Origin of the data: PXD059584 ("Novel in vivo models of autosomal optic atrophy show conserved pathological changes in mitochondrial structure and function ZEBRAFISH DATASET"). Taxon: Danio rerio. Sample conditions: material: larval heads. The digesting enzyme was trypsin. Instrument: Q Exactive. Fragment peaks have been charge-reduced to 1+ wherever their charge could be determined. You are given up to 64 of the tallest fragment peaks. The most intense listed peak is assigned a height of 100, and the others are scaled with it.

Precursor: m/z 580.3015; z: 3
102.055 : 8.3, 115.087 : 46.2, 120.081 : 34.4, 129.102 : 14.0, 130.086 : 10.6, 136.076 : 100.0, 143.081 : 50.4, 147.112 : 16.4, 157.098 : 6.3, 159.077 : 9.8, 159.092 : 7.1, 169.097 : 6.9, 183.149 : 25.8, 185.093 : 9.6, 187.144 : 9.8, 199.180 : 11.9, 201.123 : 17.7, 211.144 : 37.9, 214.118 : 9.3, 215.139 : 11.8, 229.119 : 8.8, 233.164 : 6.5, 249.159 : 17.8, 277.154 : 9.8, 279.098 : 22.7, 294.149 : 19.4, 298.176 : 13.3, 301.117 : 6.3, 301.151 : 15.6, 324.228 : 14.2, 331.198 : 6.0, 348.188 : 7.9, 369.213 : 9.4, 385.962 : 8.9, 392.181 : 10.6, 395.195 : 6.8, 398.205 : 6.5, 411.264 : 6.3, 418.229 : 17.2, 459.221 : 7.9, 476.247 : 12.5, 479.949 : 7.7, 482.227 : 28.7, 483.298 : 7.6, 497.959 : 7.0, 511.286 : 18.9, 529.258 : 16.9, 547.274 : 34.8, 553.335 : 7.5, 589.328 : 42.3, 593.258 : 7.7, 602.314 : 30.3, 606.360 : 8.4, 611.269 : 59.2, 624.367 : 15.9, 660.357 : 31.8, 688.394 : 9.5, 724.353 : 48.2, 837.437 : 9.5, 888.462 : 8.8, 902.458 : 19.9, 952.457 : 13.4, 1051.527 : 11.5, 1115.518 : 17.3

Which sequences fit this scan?
AAASPLLYDLLESTM(+15.99)K - 99%

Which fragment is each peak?
immonium E 102.055; a2 115.087; y1-H2O 129.102; y1-NH3 130.086; immonium Y 136.076; b2 143.081; y1 147.112; SP-CO internal 157.098; AS internal 159.077; PL-CO internal 183.149; SP internal 185.093; DL-CO internal 201.123; PL internal 211.144; b3 214.118; DL internal 229.119; LY-CO internal 249.159; LY internal 277.154; YD internal 279.098; y2 294.149; SPL internal 298.176; b4 301.151; PLL internal 324.228; y3-CH4SO 331.198; ASPL internal 369.213; LYD internal 392.181; y3 395.195; b5 398.205; y4-CH4SO 418.229; y4 482.227; b6 511.286; y5-CH4SO 547.274; y5-H2O 593.258; PLLYD internal 602.314; b7-H2O 606.360; y5 611.269; b7 624.367; y6-CH4SO 660.357; y6 724.353; y7 837.437; y8-CH4SO 888.462; b9 902.458; y8 952.457; y9-CH4SO 1051.527; y9 1115.518

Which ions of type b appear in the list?
b2, b3, b4, b5, b6, b7 and b9.

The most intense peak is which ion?
At m/z 136.076: immonium Y, corresponding to the immonium ion of tyrosine.

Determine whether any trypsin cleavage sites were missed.
No missed sites.

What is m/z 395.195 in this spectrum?
You are looking at y3 at m/z 395.195, which corresponds to the last 3 residues (TMK), charge 1+.